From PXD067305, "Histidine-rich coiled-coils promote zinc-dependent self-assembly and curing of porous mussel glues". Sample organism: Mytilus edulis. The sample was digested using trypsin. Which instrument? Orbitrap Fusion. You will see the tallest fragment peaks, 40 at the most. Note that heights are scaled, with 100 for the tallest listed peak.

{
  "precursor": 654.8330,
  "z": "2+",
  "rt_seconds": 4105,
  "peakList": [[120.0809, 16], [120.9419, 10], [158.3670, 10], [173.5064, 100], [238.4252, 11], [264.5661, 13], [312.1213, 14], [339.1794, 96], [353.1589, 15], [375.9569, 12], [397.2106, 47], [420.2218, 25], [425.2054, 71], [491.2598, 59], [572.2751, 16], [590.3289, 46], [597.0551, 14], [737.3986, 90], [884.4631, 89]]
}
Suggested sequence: [Gln->pyro-Glu]-QEAIFFVAGTSR
Match confidence: very strong, 99%
Mods: cyclisation to pyroglutamate on the N-terminus; Formula: C60H89N15O18; Calculated mass: 1307.6510 Da; Backbone bonds with an ion: 6 of 11; From protein: HSP90B (MEDL_30224, A0A8S3SEB5); Protein positions: 198-209; Organism: Mytilus edulis
Annotated peaks: Imm-F = 120.0809, b3 = 312.1213, a4 = 397.2106, y4 = 420.2218, b4 = 425.2054, y5 = 491.2598, b5 = 572.2751, y6 = 590.3289, y7 = 737.3986, y8 = 884.4631